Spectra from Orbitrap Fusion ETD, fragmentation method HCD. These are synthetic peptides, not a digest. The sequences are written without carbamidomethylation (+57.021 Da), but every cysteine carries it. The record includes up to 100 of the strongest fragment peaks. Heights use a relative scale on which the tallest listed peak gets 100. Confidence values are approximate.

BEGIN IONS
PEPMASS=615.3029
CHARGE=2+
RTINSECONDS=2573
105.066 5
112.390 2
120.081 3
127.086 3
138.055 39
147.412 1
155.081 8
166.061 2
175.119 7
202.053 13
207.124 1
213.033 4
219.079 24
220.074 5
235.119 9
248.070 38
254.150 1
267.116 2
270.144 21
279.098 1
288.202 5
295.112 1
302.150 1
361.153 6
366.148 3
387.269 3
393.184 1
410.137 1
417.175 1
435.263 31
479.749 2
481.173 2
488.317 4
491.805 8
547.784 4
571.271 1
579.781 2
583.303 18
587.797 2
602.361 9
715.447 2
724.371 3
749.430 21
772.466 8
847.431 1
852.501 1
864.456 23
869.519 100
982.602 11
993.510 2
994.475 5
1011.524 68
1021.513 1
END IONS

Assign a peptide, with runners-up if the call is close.
AM(ox)FDFNTVLR (0.99)

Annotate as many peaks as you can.
Imm-F at 120.08, b2-CH4SO at 155.08, y1 at 175.12, b2 at 219.08, y2 at 288.20, b3-CH4SO at 302.15, b3 at 366.15, y3 at 387.27, int. M(ox)FD at 410.14, b4-CH4SO at 417.18, b4 at 481.17, y4 at 488.32, y9-CH4SO(2+) at 547.78, y9-NH3(2+) at 571.27, y9(2+) at 579.78, parent-CH4SO(2+) at 583.30, y5 at 602.36, y6 at 749.43, y7-NH3 at 847.43, y7 at 864.46, y8-H2O at 993.51, y8 at 1011.52

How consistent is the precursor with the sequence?
The theoretical value, m/z 615.3028, yields a relative error of +0.2 ppm.

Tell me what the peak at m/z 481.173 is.
m/z 481.173, ion b4, the first 4 residues (AMFD), charge 1+.

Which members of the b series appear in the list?
b2, b3 and b4.

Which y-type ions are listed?
y1, y2, y3, y4, y5, y6, y7, y8 and y9.